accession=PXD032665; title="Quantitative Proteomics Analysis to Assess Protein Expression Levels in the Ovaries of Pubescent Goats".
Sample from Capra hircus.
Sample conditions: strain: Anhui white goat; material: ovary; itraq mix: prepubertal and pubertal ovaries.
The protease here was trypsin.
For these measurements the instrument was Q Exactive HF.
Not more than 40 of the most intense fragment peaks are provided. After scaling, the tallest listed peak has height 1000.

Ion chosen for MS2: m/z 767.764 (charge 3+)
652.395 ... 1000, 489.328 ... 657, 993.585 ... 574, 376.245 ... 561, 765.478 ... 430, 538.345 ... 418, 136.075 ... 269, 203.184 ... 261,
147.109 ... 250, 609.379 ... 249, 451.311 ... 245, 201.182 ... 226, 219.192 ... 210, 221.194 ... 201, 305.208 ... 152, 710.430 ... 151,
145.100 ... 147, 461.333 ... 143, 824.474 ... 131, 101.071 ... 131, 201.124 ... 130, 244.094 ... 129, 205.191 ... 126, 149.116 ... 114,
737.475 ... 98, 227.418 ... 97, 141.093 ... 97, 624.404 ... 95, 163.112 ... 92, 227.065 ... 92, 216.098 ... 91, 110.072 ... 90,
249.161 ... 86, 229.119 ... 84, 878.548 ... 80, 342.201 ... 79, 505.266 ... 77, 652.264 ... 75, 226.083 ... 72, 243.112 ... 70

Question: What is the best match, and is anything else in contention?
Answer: [+304.2054]-AIYILDLQDQNTASK[+304.2054]
How sure: firm
Could also be: none close

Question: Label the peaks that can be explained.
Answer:
- imm. Q, 101.071
- imm. Y, 136.075
- whole tag, 305.208
- internal-ILD, 342.201
- b1, 376.245
- y1, 451.311
- a2, 461.333
- b2, 489.328
- y2, 538.345
- y3, 609.379
- a3, 624.404
- b3, 652.395
- y4, 710.430
- a4, 737.475
- b4, 765.478
- y5, 824.474
- b5, 878.548
- b6, 993.585

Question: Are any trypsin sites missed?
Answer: Count: 0.

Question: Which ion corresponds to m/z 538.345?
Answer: For m/z 538.345, the assignment is y2: the last 2 residues (SK), charge 1+.

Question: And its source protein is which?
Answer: Intraflagellar transport protein 172 homolog (IFT172, A0A452EGQ1), residues 899 to 913.